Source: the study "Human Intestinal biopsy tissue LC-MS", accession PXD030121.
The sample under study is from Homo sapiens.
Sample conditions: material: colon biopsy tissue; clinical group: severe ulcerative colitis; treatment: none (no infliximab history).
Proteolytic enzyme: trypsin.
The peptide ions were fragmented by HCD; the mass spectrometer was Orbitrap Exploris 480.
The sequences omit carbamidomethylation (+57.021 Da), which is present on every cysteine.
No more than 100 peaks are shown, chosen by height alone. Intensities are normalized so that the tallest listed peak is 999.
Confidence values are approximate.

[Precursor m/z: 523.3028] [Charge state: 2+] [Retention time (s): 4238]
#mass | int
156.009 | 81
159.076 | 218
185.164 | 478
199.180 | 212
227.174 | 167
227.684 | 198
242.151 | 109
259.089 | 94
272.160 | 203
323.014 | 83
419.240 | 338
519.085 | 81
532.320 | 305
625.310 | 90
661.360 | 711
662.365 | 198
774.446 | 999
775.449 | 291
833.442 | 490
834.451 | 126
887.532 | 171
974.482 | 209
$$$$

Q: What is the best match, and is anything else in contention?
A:
* SAILEIPFR - confident, 99%

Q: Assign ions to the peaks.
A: y3 = 419.240, y4 = 532.320, y5 = 661.360, y6 = 774.446, y7 = 887.532, b2 = 159.076, b3 = 272.160, internal-IL-CO = 199.180, internal-IL = 227.174, y5 iso1 = 662.365, y6 iso1 = 775.449

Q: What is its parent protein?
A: Bifunctional polynucleotide phosphatase/kinase (PNKP, Q96T60), residues 496 to 504.